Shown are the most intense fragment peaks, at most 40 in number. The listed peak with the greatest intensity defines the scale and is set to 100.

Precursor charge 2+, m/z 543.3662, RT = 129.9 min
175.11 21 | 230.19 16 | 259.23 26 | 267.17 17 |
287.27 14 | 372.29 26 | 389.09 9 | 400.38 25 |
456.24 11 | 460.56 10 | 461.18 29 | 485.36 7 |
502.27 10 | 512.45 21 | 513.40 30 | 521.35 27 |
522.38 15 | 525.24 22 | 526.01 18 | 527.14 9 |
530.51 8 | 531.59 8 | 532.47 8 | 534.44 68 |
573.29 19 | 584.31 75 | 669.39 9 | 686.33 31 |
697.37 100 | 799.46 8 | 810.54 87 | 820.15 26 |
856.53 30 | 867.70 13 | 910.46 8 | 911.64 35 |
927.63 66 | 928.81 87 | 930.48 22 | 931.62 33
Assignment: (tmt)-GLLALLTR (prob. 99%)
Modifications: a TMT 6/10/11-plex tag on the N-terminus
Monoisotopic mass: 1084.7171 Da
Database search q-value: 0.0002
From protein: Thermostable carboxypeptidase 1 (PAPYR_1350, A0ABQ8UWN3)
Location: 3389-3396
Organism: Paratrimastix pyriformis
Order not shown by the fragments: none
Peak assignments:
y1	175.11
y3	389.09
y4	502.27
y5	573.29
y6	686.33
y7	799.46
b1	287.27
b3	513.40
b4	584.31
b5	697.37
b6	810.54
b7	911.64
a1	259.23
a2	372.29
b2 or y7²⁺	400.38
y6-NH3 or a5	669.39
p-H2O²⁺	534.44

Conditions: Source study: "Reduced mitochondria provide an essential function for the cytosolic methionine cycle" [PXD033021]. Source organism: Paratrimastix pyriformis. Sample conditions: material: cells; tmt channels: differential centrifugation subcellular fractions (LOPIT). The peptides come from proteins digested with trypsin. For these measurements the instrument was Orbitrap Fusion and fragmentation was done by CID. The fragment scans are low resolution (about ±0.5 m/z).